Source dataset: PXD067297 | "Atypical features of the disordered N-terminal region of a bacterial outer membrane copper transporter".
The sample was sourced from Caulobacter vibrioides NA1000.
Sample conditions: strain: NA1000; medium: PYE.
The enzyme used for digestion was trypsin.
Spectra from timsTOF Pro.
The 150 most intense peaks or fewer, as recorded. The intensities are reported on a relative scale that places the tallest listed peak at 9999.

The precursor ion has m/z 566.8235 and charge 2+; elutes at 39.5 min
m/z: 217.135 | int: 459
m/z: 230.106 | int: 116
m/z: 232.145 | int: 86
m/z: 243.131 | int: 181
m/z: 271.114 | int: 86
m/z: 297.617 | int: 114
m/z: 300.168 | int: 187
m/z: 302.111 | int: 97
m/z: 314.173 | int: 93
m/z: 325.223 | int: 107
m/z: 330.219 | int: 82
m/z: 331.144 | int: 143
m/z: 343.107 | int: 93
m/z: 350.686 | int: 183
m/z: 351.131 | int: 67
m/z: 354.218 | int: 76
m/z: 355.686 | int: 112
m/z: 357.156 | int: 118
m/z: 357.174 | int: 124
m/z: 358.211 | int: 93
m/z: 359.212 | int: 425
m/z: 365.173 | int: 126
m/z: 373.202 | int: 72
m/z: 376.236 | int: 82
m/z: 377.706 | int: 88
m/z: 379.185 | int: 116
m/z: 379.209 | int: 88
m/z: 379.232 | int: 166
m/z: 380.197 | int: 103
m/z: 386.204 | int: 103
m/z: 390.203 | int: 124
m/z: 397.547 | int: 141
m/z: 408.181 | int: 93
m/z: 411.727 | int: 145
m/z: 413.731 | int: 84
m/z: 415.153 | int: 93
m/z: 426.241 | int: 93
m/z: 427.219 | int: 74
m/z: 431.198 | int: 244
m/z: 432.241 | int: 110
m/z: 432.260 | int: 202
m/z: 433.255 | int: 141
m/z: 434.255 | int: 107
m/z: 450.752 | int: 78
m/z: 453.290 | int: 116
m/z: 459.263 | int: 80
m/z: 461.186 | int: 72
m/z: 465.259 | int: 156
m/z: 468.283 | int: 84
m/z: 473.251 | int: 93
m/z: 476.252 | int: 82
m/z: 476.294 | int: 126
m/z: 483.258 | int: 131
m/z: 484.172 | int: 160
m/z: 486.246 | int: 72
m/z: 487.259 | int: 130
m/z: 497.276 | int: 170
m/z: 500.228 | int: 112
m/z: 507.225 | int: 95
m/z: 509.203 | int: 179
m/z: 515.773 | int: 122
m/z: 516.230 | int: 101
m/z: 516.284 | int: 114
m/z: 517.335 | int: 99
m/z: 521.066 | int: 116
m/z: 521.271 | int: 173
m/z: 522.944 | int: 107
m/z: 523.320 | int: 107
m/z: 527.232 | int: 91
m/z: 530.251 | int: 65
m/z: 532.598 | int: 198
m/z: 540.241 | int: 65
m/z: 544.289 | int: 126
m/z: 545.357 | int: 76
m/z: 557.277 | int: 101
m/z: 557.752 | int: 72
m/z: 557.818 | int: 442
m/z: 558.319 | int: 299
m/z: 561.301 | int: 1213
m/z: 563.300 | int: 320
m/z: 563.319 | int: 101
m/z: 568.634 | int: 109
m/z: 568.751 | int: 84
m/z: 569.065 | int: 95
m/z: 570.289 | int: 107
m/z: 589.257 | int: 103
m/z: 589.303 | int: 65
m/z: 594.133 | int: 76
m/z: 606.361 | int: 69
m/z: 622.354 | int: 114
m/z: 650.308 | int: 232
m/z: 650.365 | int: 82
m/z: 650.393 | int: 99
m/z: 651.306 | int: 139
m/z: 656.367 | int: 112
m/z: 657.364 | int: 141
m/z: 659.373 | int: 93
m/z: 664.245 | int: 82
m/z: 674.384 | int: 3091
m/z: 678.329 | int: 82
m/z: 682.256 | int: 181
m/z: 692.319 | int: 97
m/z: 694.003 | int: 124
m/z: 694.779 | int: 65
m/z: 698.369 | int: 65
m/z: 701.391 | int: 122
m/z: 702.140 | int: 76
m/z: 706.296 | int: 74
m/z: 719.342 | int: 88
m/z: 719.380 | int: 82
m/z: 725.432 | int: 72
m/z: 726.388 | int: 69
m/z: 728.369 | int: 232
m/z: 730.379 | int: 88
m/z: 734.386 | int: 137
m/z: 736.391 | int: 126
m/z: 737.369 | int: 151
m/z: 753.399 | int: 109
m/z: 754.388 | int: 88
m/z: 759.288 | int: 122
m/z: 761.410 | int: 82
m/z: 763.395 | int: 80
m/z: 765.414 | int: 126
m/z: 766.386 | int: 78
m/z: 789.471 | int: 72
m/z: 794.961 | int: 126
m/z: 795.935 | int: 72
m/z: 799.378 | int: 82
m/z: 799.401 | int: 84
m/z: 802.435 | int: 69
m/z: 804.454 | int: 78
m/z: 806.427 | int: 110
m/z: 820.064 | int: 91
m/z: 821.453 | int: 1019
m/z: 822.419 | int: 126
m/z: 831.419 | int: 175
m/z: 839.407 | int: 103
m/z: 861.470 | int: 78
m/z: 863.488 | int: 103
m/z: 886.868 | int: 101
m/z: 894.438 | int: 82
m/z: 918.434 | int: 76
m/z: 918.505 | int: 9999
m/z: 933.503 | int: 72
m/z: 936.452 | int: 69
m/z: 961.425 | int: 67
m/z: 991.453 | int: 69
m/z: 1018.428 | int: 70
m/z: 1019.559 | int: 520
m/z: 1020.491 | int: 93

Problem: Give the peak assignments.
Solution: y2 = 232.145 | y4 = 432.260 | y5 = 561.301 | y6 = 674.384 | y7 = 821.453 | y8 = 918.505 | y9 = 1019.559 | b4 = 459.263 | b6 = 701.391 | b7 = 802.435 | y6-H2O = 656.367 | y6-NH3 = 657.364 | y8-H2O^2 = 450.752 | p-H2O^2 = 557.818 | int(FLE) = 390.203 | int(PFLE) = 487.259 | p-H2O^2 isotope = 558.319

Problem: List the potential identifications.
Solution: LTPFLETVGR
Est. probability: 0.99

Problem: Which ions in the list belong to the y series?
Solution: y2, y4, y5, y6, y7, y8 and y9.

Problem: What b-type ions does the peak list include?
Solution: b4, b6 and b7.